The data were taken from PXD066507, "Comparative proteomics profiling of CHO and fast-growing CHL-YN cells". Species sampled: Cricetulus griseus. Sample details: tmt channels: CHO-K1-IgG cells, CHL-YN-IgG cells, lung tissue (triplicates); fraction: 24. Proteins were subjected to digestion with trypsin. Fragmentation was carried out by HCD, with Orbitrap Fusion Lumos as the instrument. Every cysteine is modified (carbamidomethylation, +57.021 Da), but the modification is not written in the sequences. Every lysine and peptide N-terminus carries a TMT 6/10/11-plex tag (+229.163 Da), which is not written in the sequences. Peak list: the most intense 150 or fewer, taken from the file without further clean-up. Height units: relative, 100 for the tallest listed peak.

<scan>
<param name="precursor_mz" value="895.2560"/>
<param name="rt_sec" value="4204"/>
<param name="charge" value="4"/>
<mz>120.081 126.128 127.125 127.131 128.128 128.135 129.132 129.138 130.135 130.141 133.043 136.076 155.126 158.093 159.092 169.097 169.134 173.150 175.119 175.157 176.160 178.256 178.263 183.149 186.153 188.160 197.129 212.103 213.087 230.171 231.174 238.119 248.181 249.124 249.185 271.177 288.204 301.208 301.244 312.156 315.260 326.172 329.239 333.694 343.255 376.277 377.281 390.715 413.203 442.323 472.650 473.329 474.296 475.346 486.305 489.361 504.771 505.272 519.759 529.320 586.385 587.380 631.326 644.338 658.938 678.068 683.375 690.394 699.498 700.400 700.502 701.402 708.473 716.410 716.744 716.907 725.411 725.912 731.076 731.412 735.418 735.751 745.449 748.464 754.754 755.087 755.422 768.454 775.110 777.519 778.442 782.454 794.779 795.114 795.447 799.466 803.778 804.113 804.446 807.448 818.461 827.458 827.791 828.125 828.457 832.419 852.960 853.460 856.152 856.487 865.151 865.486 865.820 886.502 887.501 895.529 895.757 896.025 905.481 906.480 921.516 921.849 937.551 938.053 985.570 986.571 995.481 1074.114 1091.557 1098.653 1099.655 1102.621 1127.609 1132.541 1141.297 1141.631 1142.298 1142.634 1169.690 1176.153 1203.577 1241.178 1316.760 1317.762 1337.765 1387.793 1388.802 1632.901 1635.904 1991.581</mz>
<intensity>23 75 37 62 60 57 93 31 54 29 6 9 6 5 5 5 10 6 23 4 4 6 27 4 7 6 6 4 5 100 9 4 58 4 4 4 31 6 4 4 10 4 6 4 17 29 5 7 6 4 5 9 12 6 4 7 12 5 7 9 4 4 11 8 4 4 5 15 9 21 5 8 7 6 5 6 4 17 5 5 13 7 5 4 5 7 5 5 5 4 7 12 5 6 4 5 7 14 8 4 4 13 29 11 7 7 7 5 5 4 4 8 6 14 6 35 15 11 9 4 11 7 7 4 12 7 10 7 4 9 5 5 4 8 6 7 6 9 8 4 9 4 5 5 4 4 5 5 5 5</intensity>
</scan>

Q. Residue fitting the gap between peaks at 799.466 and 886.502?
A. The two peaks differ by 87.036; this matches serine (S), residue mass 87.032.

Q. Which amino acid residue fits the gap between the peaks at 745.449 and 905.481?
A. A difference of 160.032 is observed; it matches cysteine (C) with carbamidomethylation, residue mass 160.031.

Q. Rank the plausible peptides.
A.
1. LMLGTCPTKEDKEAFAIVSVPVSEIR	99%

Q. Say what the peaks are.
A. intact tag at 230.17; tag reporter at 129.13; tag reporter at 126.13; tag reporter at 127.13; tag reporter at 128.13; tag reporter at 128.14; tag reporter at 130.14; tag reporter at 127.13; y2 at 288.20; tag reporter at 129.14; tag reporter at 130.14; b16^3 isotope at 827.79; imm(F) at 120.08; y1 at 175.12; y6 at 700.40; b1 at 343.26; y8 at 886.50; b15^3 isotope at 804.11; b16^3 at 827.46; y9 at 985.57; b2 at 474.30; b16^3 2nd isotope at 828.13; a1 at 315.26; intact tag isotope at 231.17; b6 at 905.48; y10 at 1098.65; y11 at 1169.69; y6 isotope at 701.40; b17^3 isotope at 865.49; b15^3 2nd isotope at 804.45; b14^3 isotope at 755.09; y9 isotope at 986.57; b16^3 3rd isotope at 828.46; b11^2 at 852.96; b15^3 at 803.78; y15^2 at 937.55; imm(C(cam)) at 133.04; b17^3 2nd isotope at 865.82; int(PVSE) at 413.20; y8 isotope at 887.50; y6-NH3 at 683.38; b5 at 745.45; b13^3 isotope at 731.41; y13 isotope at 1388.80; b11^2 isotope at 853.46; b13^3 at 731.08; y12 at 1316.76; y1-NH3 at 158.09; y7 at 799.47; b14^3 2nd isotope at 755.42; y10 isotope at 1099.66; y12 isotope at 1317.76; b14^3 at 754.75; y15^2 isotope at 938.05; b17^3 at 865.15; y2-NH3 at 271.18; b3 at 587.38; b6 isotope at 906.48; y13 at 1387.79

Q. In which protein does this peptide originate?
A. Inositol 1,4,5-trisphosphate receptor (A0A8C2LFY5), residues 417 to 442; the same sequence is also encoded elsewhere (other genes: 2).

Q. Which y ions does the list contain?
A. y1, y2, y6, y7, y8, y9, y10, y11, y12, y13 and y15.

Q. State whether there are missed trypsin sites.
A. The enzyme failed to cut after K9 and K12, giving a count of 2.

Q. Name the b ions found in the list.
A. b1, b2, b3, b5, b6, b11, b13, b14, b15, b16 and b17.